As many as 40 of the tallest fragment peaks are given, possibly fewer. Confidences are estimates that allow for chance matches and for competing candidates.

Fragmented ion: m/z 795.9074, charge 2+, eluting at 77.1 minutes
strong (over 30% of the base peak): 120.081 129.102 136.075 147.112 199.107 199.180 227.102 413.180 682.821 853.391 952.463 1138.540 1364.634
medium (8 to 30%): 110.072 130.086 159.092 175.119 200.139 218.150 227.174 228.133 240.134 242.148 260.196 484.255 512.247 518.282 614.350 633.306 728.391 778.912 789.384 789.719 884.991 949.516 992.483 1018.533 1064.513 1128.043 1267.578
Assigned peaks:
mz,ion
147.112,y1
260.196,y2
518.282,y4
633.306,y5
853.391,y7
952.463,y8
1138.540,y9
1267.578,y10
1364.634,y11
682.821,y11++
227.174,b2
129.102,y1-H2O
130.086,y1-NH3
199.180,a2
199.107,int(PE-CO)
227.102,int(PE)
413.180,int(PEW)
512.247,int(PEWV)
136.075,imm(Y)
159.092,imm(W)
Peptide: ILPEWVGYDEEIK (firm, 99%)
Monoisotopic mass: 1589.7977 Da
Intensity explained: 67%
Bonds covered: 9 of 12
Neutral mass: 1589.800 Da
Order taken from the database: G7-Y8

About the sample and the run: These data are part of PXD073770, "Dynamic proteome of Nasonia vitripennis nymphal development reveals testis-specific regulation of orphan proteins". Sample: Nasonia vitripennis. Protein digestion was performed with trypsin. Data acquired on Q Exactive HF.